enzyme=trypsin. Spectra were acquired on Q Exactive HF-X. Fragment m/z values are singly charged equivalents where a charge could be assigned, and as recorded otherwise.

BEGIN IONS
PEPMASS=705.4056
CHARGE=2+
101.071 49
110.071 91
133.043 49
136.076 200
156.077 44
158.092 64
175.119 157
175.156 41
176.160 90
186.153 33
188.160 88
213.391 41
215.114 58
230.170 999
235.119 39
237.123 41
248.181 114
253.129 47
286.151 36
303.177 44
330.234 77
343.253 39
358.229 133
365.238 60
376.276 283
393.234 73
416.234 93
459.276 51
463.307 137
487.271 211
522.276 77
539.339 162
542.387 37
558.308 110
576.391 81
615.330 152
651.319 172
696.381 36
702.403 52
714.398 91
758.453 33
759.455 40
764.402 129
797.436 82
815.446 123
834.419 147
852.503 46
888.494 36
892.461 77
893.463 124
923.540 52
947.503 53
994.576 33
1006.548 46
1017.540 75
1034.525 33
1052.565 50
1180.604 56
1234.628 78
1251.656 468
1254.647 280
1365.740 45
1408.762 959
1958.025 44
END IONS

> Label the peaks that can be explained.
y1 +K[+229.1629] (376.276); y2 +S (463.307); y3 +I (576.391); y5 +FE (852.503); y6 +A (923.540); b1 +[+229.1629]-Q (358.229); b2 +E (487.271); b3 +A (558.308); b5 +FE (834.419); b6 +I (947.503); a1 (330.234); a2 (459.276); immonium Q (101.071); cleaved tag (230.170)

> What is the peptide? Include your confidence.
[+229.1629]-QEAFEISK[+229.1629]
Reliability: confident

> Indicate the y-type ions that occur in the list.
y1, y2, y3, y5 and y6.

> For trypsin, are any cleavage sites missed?
Missed sites: 0.